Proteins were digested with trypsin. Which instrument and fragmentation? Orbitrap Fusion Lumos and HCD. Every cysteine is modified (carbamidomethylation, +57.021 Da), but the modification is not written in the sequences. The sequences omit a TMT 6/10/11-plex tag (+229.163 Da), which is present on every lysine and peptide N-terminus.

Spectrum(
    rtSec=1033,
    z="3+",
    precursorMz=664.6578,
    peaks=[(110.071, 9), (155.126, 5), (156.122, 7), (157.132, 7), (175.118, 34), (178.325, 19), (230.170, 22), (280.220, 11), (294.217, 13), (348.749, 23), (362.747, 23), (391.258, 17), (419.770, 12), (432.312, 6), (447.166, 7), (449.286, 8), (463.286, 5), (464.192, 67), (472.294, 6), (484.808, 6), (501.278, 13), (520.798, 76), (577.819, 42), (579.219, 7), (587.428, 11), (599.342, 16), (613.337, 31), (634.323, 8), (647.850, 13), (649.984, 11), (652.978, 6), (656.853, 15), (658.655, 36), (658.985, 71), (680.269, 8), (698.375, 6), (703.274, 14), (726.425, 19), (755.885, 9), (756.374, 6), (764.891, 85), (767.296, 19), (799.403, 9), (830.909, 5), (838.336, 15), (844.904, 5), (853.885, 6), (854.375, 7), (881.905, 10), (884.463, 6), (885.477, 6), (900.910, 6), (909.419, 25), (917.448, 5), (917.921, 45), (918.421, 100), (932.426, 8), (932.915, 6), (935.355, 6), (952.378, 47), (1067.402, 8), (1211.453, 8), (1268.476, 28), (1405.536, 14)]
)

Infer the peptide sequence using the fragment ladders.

For the precursor at m/z 664.6578 in charge state 3+, the neutral mass is 1990.952 Da.

y ions: C-terminus first, starting mass water plus a proton (19.018):
y1 175.118: +156.100 = R
y3 464.192: +289.074 = a gap that fits C(+57.02) + E (order open)
y4 579.219: +115.027 = D
y5 680.269: +101.050 = T
y6 767.296: +87.027 = S
y7 838.336: +71.040 = A
y8 952.378: +114.042 = N
y9 1067.402: +115.024 = D
y11 1211.453: +144.051 = a gap that fits G + S (order open)
y12 1268.476: +57.023 = G
y13 1405.536: +137.060 = H
Delta mass, final y ion to intact peptide (MH+): 586.42 = K(+229.16) with the terminal +229.16

These steps get as far as KHG[gap 144.051]DNASTD[gap 289.074]R, leaving the gaps open.

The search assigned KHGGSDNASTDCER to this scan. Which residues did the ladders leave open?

GS accounts for the 144.051 gap (calc. 144.053).
C[+57.0215]E accounts for the 289.074 gap (calc. 289.073).
Its calculated mass is 1990.953 Da, and the precursor gives 1990.952.

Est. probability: 99%
Ions assigned: 175.118 = y1 +R; 464.192 = y3 +CE; 579.219 = y4 +D; 680.269 = y5 +T; 767.296 = y6 +S; 838.336 = y7 +A; 952.378 = y8 +N; 1067.402 = y9 +D; 1211.453 = y11 +GS; 1268.476 = y12 +G; 1405.536 = y13 +H; 703.274 = y13++; 587.428 = b1 +K; 294.217 = b1++; 362.747 = b2++ +H; 391.258 = b3++ +G; 419.770 = b4++ +G; 463.286 = b5++ +S; 520.798 = b6++ +D; 577.819 = b7++ +N; 613.337 = b8++ +A; 656.853 = b9++ +S; 764.891 = b11++ +TD; 844.904 = b12++ +C; 909.419 = b13++ +E; 447.166 = y3-NH3; 935.355 = y8-NH3; 647.850 = b9-H2O++; 698.375 = b10-H2O++; 755.885 = b11-H2O++; 756.374 = b11-NH3++; 900.910 = b13-NH3++; 658.655 = precursor-H2O+++; 658.985 = precursor-NH3+++; 110.071 = immonium H; 230.170 = tag ion